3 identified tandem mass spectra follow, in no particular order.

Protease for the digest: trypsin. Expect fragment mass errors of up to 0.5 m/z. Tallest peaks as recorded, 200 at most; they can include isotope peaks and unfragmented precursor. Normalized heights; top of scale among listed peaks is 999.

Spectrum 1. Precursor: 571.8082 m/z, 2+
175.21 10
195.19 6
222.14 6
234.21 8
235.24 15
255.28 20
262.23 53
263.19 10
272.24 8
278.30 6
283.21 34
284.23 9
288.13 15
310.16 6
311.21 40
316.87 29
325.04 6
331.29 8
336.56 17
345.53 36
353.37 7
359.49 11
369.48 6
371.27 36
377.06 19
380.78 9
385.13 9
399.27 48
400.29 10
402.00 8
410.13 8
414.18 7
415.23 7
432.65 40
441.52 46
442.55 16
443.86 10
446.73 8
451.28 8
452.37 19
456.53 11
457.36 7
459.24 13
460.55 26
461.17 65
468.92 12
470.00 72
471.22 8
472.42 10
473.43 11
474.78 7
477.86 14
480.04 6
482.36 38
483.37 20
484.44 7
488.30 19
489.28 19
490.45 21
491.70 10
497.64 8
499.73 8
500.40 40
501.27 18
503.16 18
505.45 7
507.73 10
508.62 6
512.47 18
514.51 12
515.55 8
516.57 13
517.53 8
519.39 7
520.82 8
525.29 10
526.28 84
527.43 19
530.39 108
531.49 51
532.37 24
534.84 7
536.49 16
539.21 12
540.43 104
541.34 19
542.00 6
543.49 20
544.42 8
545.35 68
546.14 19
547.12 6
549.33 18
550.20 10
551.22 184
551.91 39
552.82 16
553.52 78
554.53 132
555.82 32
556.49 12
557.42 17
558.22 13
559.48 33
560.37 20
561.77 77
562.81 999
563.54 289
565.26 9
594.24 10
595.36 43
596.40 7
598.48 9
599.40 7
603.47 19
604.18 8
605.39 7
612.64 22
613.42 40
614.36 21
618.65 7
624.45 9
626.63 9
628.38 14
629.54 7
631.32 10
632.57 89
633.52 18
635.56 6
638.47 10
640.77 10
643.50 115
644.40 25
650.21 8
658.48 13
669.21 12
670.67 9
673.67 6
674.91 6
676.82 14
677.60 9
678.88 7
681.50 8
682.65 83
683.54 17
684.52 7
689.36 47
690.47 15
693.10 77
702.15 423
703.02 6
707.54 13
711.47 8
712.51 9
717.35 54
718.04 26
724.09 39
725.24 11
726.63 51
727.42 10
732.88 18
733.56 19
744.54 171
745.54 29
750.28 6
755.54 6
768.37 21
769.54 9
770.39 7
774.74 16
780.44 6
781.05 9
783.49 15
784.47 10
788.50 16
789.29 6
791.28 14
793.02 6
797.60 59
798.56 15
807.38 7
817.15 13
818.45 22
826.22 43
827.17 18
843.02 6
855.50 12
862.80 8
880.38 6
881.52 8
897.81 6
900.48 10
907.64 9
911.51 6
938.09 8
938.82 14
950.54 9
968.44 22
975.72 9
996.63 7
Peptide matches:
#1 GFGHTLGNALR - good
#2 GFGHTLGNAIR - speculative
I/L variants: identical fragment masses.
Calculated monoisotopic mass: 1141.5992 Da
Error: +2.3 ppm
Explained intensity: 31%
Precursor neutral mass: 1141.602 Da
Assignments (best match):
mz,ion
262.23,b3
371.27,a4
399.27,b4
400.29,b4 M+1
482.36,b5-H2O
500.40,b5
501.27,b5 M+1
530.39,y5
531.49,y5 M+1
543.49,y10 2+
562.81,prec-H2O 2+
595.36,b6-H2O
596.40,b6-H2O M+1
613.42,b6
614.36,b6 M+1
643.50,y6
644.40,y6 M+1
744.54,y7
745.54,y7 M+1

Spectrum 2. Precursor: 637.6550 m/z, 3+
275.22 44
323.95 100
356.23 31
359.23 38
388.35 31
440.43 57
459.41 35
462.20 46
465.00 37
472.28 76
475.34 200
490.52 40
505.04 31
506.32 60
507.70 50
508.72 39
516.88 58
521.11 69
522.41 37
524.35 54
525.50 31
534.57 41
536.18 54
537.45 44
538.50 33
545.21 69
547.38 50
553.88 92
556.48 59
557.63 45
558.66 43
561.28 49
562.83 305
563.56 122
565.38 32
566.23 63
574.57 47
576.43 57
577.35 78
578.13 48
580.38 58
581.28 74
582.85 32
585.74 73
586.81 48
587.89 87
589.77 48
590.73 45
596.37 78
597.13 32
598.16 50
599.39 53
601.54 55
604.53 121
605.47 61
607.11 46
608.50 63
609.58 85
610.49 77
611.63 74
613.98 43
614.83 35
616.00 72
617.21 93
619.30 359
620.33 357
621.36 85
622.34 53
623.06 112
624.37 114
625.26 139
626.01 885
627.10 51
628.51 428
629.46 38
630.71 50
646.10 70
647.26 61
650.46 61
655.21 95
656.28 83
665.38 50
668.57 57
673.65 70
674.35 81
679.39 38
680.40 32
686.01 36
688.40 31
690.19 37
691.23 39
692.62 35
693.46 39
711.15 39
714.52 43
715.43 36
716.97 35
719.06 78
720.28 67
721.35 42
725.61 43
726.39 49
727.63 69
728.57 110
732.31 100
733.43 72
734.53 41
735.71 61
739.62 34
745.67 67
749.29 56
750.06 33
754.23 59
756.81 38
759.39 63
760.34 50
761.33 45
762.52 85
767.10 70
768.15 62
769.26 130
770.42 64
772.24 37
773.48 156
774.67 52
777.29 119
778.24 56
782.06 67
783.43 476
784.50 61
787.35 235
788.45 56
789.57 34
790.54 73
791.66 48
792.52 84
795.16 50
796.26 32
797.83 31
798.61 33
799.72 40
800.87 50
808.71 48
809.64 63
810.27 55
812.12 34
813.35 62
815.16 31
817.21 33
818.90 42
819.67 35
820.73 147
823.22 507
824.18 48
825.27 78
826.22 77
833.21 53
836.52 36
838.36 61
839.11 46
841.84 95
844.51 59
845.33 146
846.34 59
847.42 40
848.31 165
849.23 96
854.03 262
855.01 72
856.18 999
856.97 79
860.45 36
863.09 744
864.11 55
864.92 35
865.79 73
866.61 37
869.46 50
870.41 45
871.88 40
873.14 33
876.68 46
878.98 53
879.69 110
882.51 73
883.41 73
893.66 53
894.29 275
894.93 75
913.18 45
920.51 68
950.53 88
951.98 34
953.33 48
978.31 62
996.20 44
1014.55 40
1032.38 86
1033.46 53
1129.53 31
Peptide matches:
#1 SVGEVMAIGSTFQESLQK - firm
Calculated monoisotopic mass: 1909.9455 Da
Error: -1.2 ppm
Explained intensity: 17%
Precursor neutral mass: 1909.943 Da
Assignments:
mz,ion
388.35,y3
475.34,y4
553.88,y10-H2O 2+
562.83,y10 2+
604.53,y5
605.47,y5 M+1
619.30,y11 2+
655.21,y12 2+
674.35,b7
732.31,y6
762.52,b15 2+
787.35,b8
788.45,b8 M+1
844.51,b9
854.03,y16-H2O 2+
863.09,y16 2+
879.69,y7

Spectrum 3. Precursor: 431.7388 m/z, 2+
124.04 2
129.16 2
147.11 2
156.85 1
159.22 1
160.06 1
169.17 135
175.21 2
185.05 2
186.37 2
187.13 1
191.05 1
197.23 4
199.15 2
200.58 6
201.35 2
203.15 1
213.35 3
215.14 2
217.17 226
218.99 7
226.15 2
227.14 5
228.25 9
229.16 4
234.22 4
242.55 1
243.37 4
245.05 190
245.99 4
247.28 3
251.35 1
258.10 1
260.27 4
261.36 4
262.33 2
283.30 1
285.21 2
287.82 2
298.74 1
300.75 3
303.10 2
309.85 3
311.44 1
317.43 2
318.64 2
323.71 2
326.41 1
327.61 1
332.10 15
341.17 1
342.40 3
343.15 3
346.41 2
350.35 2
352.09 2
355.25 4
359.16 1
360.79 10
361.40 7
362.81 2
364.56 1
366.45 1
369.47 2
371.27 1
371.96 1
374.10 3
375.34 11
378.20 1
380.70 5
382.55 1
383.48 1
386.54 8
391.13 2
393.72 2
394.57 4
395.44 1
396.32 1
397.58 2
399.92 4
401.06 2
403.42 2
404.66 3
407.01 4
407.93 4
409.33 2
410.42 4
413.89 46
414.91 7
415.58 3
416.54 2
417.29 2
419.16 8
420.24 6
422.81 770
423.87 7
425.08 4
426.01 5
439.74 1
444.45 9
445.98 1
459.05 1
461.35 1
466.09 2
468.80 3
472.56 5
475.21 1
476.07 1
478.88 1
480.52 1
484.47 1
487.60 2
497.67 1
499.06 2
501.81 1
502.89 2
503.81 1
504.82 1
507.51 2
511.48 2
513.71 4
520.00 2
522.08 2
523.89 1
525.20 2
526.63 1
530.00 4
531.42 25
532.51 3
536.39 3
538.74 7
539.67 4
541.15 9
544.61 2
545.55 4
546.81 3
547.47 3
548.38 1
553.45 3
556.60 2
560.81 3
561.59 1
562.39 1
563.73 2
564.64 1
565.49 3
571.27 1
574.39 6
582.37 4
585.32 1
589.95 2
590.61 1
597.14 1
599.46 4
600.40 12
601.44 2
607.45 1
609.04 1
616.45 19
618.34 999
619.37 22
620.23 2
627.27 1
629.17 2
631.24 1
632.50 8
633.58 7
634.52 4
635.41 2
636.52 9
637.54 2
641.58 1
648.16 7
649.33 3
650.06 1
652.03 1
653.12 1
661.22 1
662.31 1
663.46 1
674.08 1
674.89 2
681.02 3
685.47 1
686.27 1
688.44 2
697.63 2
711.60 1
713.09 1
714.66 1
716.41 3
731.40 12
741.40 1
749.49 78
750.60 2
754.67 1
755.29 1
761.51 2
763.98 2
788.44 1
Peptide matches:
#1 IMSSPLSK - good
Calculated monoisotopic mass: 861.4630 Da
Error: +0.1 ppm
Explained intensity: 76%
Precursor neutral mass: 861.463 Da
Assignments:
mz,ion
217.17,a2
245.05,b2
422.81,prec-H2O 2+
531.42,y5
532.51,y5 M+1
618.34,y6
619.37,y6 M+1
749.49,y7
750.60,y7 M+1